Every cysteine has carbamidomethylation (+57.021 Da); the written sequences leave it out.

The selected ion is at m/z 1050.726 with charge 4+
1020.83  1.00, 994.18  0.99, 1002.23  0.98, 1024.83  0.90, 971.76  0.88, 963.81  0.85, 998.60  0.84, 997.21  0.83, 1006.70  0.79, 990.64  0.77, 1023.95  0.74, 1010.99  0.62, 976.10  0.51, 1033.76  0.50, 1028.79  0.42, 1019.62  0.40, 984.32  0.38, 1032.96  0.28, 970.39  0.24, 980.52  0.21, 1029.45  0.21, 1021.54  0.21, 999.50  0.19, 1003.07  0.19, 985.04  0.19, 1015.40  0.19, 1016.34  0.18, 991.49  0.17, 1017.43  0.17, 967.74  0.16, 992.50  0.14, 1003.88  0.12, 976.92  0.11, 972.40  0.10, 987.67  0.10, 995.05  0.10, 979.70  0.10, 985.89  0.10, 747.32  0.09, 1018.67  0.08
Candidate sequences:
1. SEVDSFSEFVEEIM[Oxidation]ENALQLDVPLKVDSSYGATWYDA (40%)
Assigned peaks: 1028.79 (b9), 1033.76 (y9)

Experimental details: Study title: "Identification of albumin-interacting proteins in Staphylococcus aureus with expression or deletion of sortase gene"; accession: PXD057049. Species sampled: Staphylococcus aureus. Sample conditions: genotype: srtA deletion; treatment: albumin bait; extract: albumin pull-down. The proteins were cleaved with trypsin. Spectra from LTQ Orbitrap Elite, fragmentation method CID. Fragment tolerance: 0.5 m/z.